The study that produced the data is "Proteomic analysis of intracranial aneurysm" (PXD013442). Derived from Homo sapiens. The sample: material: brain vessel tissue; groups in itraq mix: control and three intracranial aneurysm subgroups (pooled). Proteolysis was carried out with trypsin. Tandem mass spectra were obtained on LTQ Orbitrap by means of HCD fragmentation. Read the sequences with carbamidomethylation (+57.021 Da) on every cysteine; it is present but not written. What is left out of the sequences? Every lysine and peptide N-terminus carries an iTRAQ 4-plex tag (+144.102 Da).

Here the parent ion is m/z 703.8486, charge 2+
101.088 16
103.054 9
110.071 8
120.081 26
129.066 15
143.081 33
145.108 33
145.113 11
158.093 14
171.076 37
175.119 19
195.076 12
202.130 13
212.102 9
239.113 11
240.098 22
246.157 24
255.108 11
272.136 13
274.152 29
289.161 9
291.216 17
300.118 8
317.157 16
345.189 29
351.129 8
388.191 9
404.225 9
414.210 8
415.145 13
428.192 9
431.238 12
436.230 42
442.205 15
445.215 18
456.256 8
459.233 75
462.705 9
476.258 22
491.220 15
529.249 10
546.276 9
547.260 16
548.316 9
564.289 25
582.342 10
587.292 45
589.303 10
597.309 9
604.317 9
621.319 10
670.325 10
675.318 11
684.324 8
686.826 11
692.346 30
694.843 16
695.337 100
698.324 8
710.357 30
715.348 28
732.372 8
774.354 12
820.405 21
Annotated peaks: 175.119 -> y1 +R, 289.161 -> y2 +N, 436.230 -> y3 +F, 564.289 -> y4 +Q, 692.346 -> y5 +Q, 820.405 -> y6 +Q, 274.152 -> b1 +E, 345.189 -> b2 +A, 459.233 -> b3 +N, 587.292 -> b4 +Q, 715.348 -> b5 +Q, 158.093 -> y1-NH3, 272.136 -> y2-NH3, 546.276 -> y4-H2O, 547.260 -> y4-NH3, 675.318 -> y5-NH3, 442.205 -> b3-NH3, 698.324 -> b5-NH3, 246.157 -> a1, 431.238 -> a3, 694.843 -> p-H2O^2, 695.337 -> p-NH3^2, 120.081 -> immonium F, 145.108 -> intact tag
Interpretation: EANQQQQFNR (almost certain, 99%)
Mass error: +0.4 ppm
Explained intensity: 55%
Backbone bonds with an ion: 9 of 9
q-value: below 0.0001
Protein: Spectrin alpha chain, non-erythrocytic 1 (SPTAN1, Q13813)
Residues: 676-685
Taxon: Homo sapiens
Precursor neutral mass: 1405.683 Da
Stretches of unproven order: none